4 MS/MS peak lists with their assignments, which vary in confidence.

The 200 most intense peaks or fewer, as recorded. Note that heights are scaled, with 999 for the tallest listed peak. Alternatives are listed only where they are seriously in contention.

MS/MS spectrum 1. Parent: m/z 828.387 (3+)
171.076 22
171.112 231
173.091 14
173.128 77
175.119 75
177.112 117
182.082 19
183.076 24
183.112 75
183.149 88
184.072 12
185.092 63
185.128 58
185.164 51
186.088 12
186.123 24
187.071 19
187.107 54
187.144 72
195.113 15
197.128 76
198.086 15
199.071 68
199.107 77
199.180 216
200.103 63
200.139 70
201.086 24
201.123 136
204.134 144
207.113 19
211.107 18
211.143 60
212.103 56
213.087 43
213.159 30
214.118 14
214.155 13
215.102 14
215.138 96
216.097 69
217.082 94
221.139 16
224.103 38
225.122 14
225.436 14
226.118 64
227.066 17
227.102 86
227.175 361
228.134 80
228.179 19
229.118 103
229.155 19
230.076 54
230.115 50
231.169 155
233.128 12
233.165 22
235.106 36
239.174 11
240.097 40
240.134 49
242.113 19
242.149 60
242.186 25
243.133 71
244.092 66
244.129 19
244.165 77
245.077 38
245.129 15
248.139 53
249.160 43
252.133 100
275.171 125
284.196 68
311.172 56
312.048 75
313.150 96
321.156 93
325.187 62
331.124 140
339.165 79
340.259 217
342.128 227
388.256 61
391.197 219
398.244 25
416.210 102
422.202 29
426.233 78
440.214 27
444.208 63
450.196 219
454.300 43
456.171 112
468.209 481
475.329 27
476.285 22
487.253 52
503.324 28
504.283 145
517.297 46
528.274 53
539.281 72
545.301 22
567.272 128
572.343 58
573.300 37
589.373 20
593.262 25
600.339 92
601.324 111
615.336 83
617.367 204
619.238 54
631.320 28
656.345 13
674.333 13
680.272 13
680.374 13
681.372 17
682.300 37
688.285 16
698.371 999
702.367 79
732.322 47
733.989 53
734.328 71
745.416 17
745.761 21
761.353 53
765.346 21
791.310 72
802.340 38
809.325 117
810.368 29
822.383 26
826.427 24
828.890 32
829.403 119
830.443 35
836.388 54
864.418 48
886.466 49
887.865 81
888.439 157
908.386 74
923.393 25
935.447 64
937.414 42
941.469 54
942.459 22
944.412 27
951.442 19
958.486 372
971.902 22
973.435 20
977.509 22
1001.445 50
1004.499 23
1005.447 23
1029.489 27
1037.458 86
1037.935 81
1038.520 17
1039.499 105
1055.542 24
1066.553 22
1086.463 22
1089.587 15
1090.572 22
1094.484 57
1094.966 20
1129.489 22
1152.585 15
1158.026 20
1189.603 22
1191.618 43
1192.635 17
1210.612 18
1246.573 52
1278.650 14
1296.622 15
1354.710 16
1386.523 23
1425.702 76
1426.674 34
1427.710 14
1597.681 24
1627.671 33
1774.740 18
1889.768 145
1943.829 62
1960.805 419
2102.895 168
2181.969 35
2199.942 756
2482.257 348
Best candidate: GIIPTNLFLQDEDEDEDELAGK + a sodium ion in place of a proton (+21.982 Da) (site open)
Conf.: low, 40%
Next best: none of these (low, 60%)
Annotation: 2199.942 (y19+), 171.112 (b2+), 2102.895 (y18+), 204.134 (y2+), 275.171 (y3+), 887.865 (y15++), 734.328 (y19+++ iso1), 284.196 (b3+), 388.256 (y4+), 187.107 (y2-NH3+), 733.989 (y19+++), 517.297 (y5+), 944.412 (y16++), 822.383 (p-H2O+++), 186.123 (y2-H2O+), 1386.523 (y12+)

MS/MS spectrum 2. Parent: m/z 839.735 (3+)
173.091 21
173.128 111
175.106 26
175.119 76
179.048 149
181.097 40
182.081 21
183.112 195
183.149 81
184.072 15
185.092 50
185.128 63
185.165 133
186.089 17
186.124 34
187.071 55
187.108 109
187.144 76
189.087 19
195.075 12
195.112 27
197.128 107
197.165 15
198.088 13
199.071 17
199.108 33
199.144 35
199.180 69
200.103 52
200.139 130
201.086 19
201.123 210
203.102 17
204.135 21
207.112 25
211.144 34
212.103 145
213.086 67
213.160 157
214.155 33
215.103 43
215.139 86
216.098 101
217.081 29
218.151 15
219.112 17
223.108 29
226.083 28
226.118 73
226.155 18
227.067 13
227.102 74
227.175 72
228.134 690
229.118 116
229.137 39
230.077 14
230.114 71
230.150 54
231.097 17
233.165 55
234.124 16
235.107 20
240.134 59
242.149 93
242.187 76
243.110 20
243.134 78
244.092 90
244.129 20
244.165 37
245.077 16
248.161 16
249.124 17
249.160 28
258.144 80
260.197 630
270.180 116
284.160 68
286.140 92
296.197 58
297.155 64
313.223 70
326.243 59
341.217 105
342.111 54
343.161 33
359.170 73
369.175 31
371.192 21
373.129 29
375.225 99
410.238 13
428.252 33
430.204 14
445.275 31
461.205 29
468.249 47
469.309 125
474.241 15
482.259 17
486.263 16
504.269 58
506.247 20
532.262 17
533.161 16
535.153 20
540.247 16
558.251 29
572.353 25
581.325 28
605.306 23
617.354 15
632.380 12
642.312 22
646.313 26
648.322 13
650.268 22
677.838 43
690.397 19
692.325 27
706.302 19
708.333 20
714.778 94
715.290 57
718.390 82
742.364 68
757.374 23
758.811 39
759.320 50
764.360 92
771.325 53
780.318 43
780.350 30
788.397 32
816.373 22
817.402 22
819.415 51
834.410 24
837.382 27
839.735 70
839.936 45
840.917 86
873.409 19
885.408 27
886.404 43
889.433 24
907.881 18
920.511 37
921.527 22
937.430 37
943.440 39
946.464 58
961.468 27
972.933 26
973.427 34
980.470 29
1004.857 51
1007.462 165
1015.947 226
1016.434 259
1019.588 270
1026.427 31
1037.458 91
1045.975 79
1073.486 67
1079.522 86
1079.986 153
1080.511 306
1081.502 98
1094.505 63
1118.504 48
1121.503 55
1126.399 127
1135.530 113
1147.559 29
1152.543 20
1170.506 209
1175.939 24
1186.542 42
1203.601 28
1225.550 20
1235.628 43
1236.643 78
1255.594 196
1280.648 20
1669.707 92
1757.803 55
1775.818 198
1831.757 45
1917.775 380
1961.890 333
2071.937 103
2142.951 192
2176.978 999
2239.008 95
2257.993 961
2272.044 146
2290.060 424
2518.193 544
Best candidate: AGVLSQADYLNLVQC[Carbamidomethyl]ETLEDLK and a potassium ion in place of a proton (+37.956 Da), position not fixed by the fragments
Conf.: fairly high, 90%
Annotation: 2176.978 (y18+), 2257.993 (b20+), 228.134 (b3+), 260.197 (y2+), 2290.060 (y19+), 1961.890 (y16+), 201.123 (internal LS), 1170.506 (b11+), 183.112 (internal LS-H2O), 2142.951 (b19+), 1007.462 (y8+), 213.160 (internal VL), 1079.986 (y18-H2O++), 2272.044 (y19-H2O+), 185.165 (internal VL-CO), 200.139 (a3+), 229.118 (internal DL), 270.180 (internal GVL), 1135.530 (y9+), 173.128 (internal LS-CO), 197.128 (internal TL-H2O), 341.217 (b4+), 2071.937 (y17-H2O+), 216.098 (internal SQ), 375.225 (y3+), 215.139 (internal TL), 718.390 (y6+), 243.134 (internal LE), 242.187 (y2-H2O+), 187.144 (internal TL-CO), 313.223 (a4+), 839.735 (p+++), 213.086 (internal ET-H2O), 504.269 (y4+), 200.103 (internal QA), 1118.504 (y9-NH3+), 780.318 (b8+), 1186.542 (y20-NH3++), 229.137 (b3+ iso1), 937.430 (y15-NH3++), 973.427 (y16-NH3++ iso1), 428.252 (b5+), 217.081 (internal ED-CO), 972.933 (y16-NH3++), 203.102 (internal ET-CO), 231.097 (internal ET), 245.077 (internal ED), 486.263 (y4-H2O+), 617.354 (y5+), 227.067 (internal ED-H2O), 410.238 (b5-H2O+), 198.088 (internal SQ-H2O)

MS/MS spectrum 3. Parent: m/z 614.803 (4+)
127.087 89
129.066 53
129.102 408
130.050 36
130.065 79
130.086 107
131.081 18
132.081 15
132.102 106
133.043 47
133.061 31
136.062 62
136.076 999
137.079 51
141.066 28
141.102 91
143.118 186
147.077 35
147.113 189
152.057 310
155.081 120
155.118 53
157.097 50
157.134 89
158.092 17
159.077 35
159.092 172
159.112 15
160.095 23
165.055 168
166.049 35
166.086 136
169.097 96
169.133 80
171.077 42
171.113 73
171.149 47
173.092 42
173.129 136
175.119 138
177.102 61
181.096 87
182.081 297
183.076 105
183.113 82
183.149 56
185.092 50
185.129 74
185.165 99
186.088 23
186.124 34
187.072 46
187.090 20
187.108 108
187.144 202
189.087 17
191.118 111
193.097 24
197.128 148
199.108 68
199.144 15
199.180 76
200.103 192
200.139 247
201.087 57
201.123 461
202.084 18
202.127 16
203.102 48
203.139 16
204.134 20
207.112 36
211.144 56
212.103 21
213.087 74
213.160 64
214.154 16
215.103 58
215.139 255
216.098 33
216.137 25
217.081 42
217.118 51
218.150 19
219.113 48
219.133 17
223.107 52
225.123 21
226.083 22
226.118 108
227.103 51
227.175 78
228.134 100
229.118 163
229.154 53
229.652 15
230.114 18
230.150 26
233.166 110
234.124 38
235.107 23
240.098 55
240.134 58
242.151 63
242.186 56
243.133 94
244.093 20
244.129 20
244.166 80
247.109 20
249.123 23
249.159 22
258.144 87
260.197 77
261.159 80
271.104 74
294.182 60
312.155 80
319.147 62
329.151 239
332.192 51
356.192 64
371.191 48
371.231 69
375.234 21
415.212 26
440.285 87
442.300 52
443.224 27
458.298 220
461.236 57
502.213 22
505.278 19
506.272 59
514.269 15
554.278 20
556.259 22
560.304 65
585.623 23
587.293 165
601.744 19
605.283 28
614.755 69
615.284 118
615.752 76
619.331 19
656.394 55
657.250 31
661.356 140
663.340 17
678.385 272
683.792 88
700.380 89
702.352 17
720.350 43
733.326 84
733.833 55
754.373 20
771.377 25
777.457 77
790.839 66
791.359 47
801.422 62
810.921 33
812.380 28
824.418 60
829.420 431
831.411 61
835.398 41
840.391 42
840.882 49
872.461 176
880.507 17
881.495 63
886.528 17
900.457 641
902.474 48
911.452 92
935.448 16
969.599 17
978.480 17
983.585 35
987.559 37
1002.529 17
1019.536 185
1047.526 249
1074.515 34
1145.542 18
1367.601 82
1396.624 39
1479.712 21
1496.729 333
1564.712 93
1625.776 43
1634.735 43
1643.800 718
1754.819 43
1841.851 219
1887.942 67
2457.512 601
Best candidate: VDGPAEPELTKEFEVVGYPTLK and a calcium ion in place of two protons (+37.947 Da), position not fixed by the fragments
Conf.: low, 40%
Next best: none of these (low, 60%)
Annotation: 136.076 (immonium Y), 129.102 (y1-H2O+), 678.385 (y6+), 458.298 (y4+), 147.113 (y1+), 661.356 (y6-NH3+), 187.108 (a2+), 130.086 (y1-NH3+), 440.285 (y4-H2O+), 260.197 (y2+), 777.457 (y7+), 1887.942 (y16+), 790.839 (b14++), 215.103 (b2+), 242.186 (y2-H2O+), 137.079 (immonium Y iso1), 987.559 (y9-H2O+), 244.129 (a3+), 229.652 (y4++)

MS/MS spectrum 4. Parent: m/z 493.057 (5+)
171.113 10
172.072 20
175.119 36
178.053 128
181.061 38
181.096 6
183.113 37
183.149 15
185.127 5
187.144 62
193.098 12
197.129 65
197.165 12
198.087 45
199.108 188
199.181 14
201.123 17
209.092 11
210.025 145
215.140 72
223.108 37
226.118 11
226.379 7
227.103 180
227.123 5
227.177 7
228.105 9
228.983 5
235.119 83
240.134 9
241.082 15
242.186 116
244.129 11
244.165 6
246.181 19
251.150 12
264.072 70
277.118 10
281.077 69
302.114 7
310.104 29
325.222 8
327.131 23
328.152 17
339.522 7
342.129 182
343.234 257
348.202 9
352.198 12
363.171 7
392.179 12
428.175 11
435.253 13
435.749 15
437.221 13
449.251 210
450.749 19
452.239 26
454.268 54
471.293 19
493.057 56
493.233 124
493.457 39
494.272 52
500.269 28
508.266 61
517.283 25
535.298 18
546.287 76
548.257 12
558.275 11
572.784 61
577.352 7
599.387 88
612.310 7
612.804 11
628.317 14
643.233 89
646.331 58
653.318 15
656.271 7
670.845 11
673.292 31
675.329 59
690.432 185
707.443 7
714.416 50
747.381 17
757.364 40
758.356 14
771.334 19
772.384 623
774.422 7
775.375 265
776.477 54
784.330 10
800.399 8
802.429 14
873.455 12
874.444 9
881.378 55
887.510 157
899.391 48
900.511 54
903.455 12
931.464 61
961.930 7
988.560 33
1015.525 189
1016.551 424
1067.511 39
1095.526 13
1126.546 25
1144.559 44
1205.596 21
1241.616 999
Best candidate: IKPHLM[Carbamidomethyl]SQEVPEDWDKQPVK
Conf.: low, 40%
Next best: IKPH[Carbamidomethyl]LMSQEVPEDWDKQPVK (very low, 15%); [Carbamidomethyl]-IKPHLMSQEVPEDWDKQPVK (very low, 5%); IKPHLMSQE[Carbamidomethyl]VPEDWDKQPVK (very low, 5%); none of these (very low, 35%)
Same sequence; the site is what is uncertain.
Annotation under the best match: 1241.616 (y10+), 772.384 (b19+++), 343.234 (y3+), 1015.525 (y8+), 199.108 (internal PE-CO), 342.129 (internal PED), 227.103 (internal PE), 242.186 (b2+), 643.233 (internal PEDWD), 599.387 (y5+), 235.119 (internal PH), 197.129 (b5+++), 508.266 (y8++), 572.784 (y9++), 493.057 (p^5), 454.268 (y4-NH3+), 714.416 (y6+), 1144.559 (y9+), 1126.546 (y9-H2O+), 450.749 (y7++), 471.293 (y4+), 246.181 (y2+), 771.334 (internal PEDWDK), 251.150 (internal HL), 244.129 (internal DK), 612.804 (y10-NH3++), 209.092 (internal PE-H2O), 226.118 (internal QP), 670.845 (y11++), 228.105 (internal PE iso1), 348.202 (internal PHL), 325.222 (y3-H2O+), 612.310 (y10-H2O++), 302.114 (internal DW)

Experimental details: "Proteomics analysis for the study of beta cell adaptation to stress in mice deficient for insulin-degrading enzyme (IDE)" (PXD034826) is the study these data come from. The origin of the sample is Mus musculus. Digestion protease: trypsin. Mass spectrometer: timsTOF. The peak lists were processed by MaxQuant, which moves fragments of known charge to their 1+ m/z.